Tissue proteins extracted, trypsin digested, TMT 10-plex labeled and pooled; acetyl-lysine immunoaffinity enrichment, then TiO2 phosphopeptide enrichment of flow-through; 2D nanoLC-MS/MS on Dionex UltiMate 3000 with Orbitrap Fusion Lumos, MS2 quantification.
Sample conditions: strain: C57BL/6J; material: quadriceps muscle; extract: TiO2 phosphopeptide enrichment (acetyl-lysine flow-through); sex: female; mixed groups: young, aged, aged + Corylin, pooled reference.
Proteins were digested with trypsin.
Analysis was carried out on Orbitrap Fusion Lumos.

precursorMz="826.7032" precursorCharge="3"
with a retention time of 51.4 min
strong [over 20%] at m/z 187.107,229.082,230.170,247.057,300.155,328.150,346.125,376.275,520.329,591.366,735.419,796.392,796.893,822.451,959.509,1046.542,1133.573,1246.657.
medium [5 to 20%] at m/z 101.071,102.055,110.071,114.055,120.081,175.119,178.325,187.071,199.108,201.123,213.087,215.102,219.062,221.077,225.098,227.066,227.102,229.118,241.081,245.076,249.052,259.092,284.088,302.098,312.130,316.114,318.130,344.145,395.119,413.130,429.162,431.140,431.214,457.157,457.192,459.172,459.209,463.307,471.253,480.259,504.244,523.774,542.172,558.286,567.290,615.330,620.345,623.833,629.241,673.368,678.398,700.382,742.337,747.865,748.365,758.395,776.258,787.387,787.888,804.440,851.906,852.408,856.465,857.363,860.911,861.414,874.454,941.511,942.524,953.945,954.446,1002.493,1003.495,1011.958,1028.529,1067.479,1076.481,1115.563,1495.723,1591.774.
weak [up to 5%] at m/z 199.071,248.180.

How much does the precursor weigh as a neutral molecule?
2477.088 Da, which is the difference m/z − 1.00728 multiplied by 3.

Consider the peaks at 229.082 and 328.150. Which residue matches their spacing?
That is a gap of 99.068, so it matches valine (V) (residue mass 99.068).

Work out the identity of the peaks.
| m/z | ion |
|---|---|
| 376.275 | y_1 +K(+229.16) |
| 463.307 | y_2 +S |
| 520.329 | y_3 +G |
| 591.366 | y_4 +A |
| 678.398 | y_5 +S |
| 735.419 | y_6 +G |
| 822.451 | y_7 +S |
| 959.509 | y_8 +H |
| 480.259 | y_8++ |
| 1046.542 | y_9 +S |
| 523.774 | y_9++ |
| 1133.573 | y_10 +S |
| 567.290 | y_10++ |
| 1246.657 | y_11 +L |
| 623.833 | y_11++ |
| 673.368 | y_12++ +V |
| 747.865 | y_13++ +C(+45.99) |
| 1591.774 | y_14 +P |
| 796.392 | y_14++ |
| 860.911 | y_15++ +E |
| 953.945 | y_17++ +GE |
| 114.055 | b_1 +(+42.01)-A |
| 229.082 | b_2 +D |
| 328.150 | b_3 +V |
| 457.192 | b_4 +E |
| 629.241 | b_6 +DG |
| 804.440 | y_7-H2O |
| 471.253 | y_8-H2O++ |
| 1028.529 | y_9-H2O |
| 1115.563 | y_10-H2O |
| 558.286 | y_10-H2O++ |
| 787.387 | y_14-H2O++ |
| 851.906 | y_15-H2O++ |
| 300.155 | a_3 |
| 187.071 | GE internal |
| 187.107 | DV-CO internal |
| 199.108 | EP-CO internal |
| 201.123 | LS internal |
| 215.102 | DV internal |
| 219.062 | PC(+45.99)-CO internal |
| 225.098 | SH internal |
| 227.066 | ED-H2O internal |
| 227.102 | EP internal |
| 229.118 | VE internal |
| 241.081 | EE-H2O internal |
| 245.076 | ED internal |
| 247.057 | PC(+45.99) internal |
| 259.092 | EE internal |
| 284.088 | EDG-H2O internal |
| 302.098 | EDG internal |
| 312.130 | SSH internal |
| 316.114 | GEE internal |
| 344.145 | DVE internal |
| 346.125 | PC(+45.99)V internal |
| 431.140 | EDGE internal |
| 459.172 | DVED internal |
| 459.209 | PC(+45.99)VL internal |
| 102.055 | imm(E) |
| 110.071 | imm(H) |
| 230.170 | whole tag |
| 748.365 | y_13++ M+1 |
| 787.888 | y_14-H2O++ M+1 |
| 796.893 | y_14++ M+1 |
| 852.408 | y_15-H2O++ M+1 |
| 861.414 | y_15++ M+1 |
| 954.446 | y_17++ M+1 |

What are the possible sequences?
(+42.01)-ADVEDGEEPC(+45.99)VLSSHSGSAGSK(+229.16)
Match confidence: 99%